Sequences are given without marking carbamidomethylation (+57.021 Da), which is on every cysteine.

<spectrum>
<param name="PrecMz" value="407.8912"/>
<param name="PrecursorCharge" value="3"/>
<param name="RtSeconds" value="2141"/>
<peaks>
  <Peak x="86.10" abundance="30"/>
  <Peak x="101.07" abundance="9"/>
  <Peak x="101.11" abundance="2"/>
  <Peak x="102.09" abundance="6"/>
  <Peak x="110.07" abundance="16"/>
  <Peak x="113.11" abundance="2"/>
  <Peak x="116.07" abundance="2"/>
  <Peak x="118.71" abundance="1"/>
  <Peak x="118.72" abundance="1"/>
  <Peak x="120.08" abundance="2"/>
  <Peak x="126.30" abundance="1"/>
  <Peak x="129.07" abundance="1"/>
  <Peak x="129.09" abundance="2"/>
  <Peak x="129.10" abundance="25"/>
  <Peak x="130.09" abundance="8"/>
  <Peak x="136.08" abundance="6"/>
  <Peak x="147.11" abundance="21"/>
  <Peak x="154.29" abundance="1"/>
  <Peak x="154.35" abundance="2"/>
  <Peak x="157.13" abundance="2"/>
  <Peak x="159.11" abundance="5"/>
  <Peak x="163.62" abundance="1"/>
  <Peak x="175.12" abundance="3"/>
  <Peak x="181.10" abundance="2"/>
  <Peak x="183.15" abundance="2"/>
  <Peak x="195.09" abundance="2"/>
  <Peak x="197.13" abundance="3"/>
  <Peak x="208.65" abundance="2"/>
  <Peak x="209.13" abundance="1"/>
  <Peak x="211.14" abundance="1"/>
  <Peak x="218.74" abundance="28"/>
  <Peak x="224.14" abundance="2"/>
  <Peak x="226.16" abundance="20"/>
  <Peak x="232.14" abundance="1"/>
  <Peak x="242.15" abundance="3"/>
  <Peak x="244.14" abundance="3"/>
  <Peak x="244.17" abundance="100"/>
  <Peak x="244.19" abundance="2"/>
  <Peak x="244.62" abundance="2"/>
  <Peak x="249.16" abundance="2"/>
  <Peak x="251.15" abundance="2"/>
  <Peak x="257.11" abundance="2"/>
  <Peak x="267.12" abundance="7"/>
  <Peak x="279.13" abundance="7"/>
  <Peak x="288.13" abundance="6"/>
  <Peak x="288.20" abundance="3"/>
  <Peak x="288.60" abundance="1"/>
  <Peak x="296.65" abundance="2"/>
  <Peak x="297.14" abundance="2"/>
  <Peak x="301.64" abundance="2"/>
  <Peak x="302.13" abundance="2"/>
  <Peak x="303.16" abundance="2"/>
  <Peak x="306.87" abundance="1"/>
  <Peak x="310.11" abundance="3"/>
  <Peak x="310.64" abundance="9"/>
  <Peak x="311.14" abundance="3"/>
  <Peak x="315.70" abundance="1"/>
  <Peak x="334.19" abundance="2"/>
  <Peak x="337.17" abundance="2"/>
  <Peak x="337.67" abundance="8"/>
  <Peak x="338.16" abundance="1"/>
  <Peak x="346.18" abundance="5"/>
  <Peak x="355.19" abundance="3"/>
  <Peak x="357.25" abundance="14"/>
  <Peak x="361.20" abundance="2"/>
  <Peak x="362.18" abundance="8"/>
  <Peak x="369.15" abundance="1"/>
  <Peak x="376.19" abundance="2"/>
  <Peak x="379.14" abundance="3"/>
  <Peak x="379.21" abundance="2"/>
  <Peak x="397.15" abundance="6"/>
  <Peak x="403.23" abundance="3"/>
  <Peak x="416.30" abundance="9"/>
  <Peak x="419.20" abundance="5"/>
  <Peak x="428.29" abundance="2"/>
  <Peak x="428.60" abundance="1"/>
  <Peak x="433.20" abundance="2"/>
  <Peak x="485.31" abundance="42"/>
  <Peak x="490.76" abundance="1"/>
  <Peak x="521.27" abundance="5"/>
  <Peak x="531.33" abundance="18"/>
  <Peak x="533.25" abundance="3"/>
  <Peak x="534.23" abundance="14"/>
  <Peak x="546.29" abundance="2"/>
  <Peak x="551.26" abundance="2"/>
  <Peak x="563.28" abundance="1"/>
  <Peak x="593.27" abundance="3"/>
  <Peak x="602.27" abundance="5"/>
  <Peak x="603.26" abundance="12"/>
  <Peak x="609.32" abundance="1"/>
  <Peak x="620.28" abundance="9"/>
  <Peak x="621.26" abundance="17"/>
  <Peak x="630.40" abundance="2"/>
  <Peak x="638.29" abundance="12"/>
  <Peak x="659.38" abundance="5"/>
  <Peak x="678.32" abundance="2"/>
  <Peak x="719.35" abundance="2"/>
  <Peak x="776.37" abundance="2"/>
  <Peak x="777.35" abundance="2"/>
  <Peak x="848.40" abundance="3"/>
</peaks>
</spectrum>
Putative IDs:
1. QLHGDSVGALPK (0.99)
Molecular formula: C53H88N16O17
Precursor error: +0.4 ppm
Explained intensity: 67%
Cleavages seen: 9 of 11
Order not shown by the fragments: Q1-L2, G4-D5
Fragment assignments:
L/I immonium: 86.10
a1+: 101.07
K immonium: 101.11
H immonium: 110.07
internal GA: 129.07
y1-H2O+: 129.10
y1-NH3+: 130.09
y1+: 147.11
b3-H2O++: 181.10
internal LP-CO: 183.15
internal HG: 195.09
internal LP: 211.14
b2-H2O+: 224.14
y2-H2O+: 226.16
b2+: 242.15
y2+: 244.17
internal LH: 251.15
b5-H2O++: 267.12
internal DSV: 302.13
internal HGD: 310.11
b6-H2O++: 310.64
b6-NH3++: 311.14
y3+: 357.25
b3-H2O+: 361.20
b3-NH3+: 362.18
b3+: 379.21
internal HGDS: 397.15
b4-NH3+: 419.20
y4+: 428.29
y5+: 485.31
y10++: 490.76
b5-H2O+: 533.25
b5-NH3+: 534.23
b5+: 551.26
b6-H2O+: 620.28
b6-NH3+: 621.26
b6+: 638.29
b7-H2O+: 719.35
b8-H2O+: 776.37
b8-NH3+: 777.35

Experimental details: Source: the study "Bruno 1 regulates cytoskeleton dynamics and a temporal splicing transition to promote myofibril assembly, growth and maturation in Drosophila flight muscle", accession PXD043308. Origin (species): Drosophila melanogaster. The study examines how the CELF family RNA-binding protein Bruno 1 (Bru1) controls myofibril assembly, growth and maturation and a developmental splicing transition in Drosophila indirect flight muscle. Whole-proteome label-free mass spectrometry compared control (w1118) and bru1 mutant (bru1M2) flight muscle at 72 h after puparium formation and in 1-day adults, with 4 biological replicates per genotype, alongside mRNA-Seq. enzyme=trypsin. Fragmentation was carried out by HCD, with Q Exactive HF as the instrument.